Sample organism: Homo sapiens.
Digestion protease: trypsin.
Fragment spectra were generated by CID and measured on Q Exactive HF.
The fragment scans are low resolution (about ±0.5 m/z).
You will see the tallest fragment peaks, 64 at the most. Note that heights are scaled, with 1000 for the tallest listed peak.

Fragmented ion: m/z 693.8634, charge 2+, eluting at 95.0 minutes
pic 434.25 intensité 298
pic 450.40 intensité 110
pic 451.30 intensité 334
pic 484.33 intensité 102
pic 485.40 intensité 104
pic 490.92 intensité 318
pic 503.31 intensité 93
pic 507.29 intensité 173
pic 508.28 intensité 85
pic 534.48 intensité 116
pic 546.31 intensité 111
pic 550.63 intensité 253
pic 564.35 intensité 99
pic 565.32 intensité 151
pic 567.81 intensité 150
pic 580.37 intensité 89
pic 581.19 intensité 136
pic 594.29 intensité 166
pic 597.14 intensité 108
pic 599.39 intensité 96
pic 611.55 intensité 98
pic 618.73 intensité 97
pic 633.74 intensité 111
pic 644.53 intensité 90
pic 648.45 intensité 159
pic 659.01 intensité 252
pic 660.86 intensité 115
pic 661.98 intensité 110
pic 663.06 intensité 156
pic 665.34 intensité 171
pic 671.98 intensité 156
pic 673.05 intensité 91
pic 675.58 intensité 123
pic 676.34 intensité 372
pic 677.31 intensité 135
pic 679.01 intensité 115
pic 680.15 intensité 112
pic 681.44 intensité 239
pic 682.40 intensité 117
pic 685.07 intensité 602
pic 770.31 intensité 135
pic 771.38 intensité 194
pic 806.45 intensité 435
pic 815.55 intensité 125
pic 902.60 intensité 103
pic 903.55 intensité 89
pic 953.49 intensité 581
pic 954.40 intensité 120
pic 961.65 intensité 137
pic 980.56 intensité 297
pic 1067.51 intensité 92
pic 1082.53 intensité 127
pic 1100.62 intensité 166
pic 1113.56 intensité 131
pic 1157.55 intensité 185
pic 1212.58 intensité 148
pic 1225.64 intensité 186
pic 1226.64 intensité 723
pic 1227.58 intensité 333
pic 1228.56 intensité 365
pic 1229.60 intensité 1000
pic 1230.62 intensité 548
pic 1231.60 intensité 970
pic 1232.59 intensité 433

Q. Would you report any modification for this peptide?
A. Yes; a TMTpro tag on the N-terminus, carbamidomethylation on C2 and carbamidomethylation on C6.

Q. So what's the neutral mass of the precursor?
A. 1385.712 Da, found by subtracting 1.00728 from the m/z and multiplying the difference by 2.

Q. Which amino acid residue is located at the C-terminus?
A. That is arginine (R).

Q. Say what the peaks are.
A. 434.25 is y3 or b1 | 581.19 is y4 | 594.29 is b2 | 665.34 is a3 | 685.07 is precursor-H2O 2+ | 806.45 is b4 | 953.49 is y7 | 954.40 is y7 M+1 | 1113.56 is b6 | 1212.58 is b7

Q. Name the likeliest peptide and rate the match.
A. (tmtpro)-EC(cam)VIFC(cam)VR
Confidence: near certain
Runners-up: none close

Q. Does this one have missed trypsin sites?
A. Zero missed sites.

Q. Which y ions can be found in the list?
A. y4 and y7.

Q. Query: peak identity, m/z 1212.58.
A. mz=1212.58; ion=b7; description=the first 7 residues (ECVIFCV), charge 1+

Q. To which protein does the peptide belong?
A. Paladin (PALD1, Q9ULE6), residues 157 to 164.